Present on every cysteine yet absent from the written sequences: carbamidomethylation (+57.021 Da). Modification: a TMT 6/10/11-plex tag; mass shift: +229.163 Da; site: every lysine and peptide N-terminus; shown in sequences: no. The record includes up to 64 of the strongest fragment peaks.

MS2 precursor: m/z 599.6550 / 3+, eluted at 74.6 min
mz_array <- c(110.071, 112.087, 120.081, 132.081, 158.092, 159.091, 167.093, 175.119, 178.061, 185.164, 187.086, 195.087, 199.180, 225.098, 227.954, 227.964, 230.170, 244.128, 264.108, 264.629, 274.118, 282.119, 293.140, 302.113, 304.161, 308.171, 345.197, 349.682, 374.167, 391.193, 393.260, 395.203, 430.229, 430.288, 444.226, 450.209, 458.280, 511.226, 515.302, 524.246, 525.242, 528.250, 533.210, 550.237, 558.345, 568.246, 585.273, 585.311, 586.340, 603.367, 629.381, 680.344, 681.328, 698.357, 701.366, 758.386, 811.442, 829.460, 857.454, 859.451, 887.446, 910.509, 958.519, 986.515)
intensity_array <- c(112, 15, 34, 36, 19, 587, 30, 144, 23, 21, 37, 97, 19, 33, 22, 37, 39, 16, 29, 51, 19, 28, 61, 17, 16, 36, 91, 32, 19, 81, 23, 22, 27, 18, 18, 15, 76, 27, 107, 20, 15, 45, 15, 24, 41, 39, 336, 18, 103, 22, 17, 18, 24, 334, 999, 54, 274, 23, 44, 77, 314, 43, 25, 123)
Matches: {"DIGADWVILGHSER": "high"}
Modifications: only the fixed ones
Calculated monoisotopic mass: 1795.9420 Da
Precursor mass error: +0.7 ppm
Share of listed intensity explained: 89%
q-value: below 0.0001
Protein's organism: Drosophila melanogaster
Neutral mass: 1795.943 Da
Order not shown by the fragments: none
Peak identities: 110.071 is imm H, 112.087 is imm R-NH3, 158.092 is y_1-NH3+, 159.091 is imm W, 167.093 is internal GH-CO, 175.119 is y_1+, 195.087 is internal GH, 225.098 is internal HS, 230.170 is intact tag, 264.108 is internal GHS-H2O, 264.629 is y_4++, 274.118 is internal DW-CO, 282.119 is internal GHS, 293.140 is y_5++, 302.113 is internal DW, 304.161 is y_2+, 308.171 is internal LGH, 345.197 is b_1+, 349.682 is y_6++, 374.167 is y_3-NH3+, 391.193 is y_3+, 395.203 is internal LGHS, 430.288 is a_2+, 458.280 is b_2+, 511.226 is y_4-NH3+, 515.302 is b_3+, 528.250 is y_4+, 558.345 is a_4+, 568.246 is y_5-NH3+, 585.273 is y_5+, 586.340 is b_4+, 680.344 is y_6-H2O+, 681.328 is y_6-NH3+, 698.357 is y_6+, 701.366 is b_5+, 811.442 is y_7+, 859.451 is a_6+, 887.446 is b_6+, 910.509 is y_8+, 958.519 is a_7+, 986.515 is b_7+

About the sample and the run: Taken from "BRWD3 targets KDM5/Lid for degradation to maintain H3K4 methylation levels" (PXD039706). The sample derives from Drosophila melanogaster. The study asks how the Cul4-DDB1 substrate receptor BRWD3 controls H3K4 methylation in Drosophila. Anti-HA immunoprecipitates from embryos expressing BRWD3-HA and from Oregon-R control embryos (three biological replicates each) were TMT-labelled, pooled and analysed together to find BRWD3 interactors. Conditions of this sample: material: embryos; time: 18-24 h after egg laying; extract: anti-HA immunoprecipitation; mixed conditions: BRWD3-HA IP and Oregon-R control IP, 3 replicates each. Protein digestion was performed with trypsin. Spectra were recorded on Orbitrap Fusion using HCD fragmentation.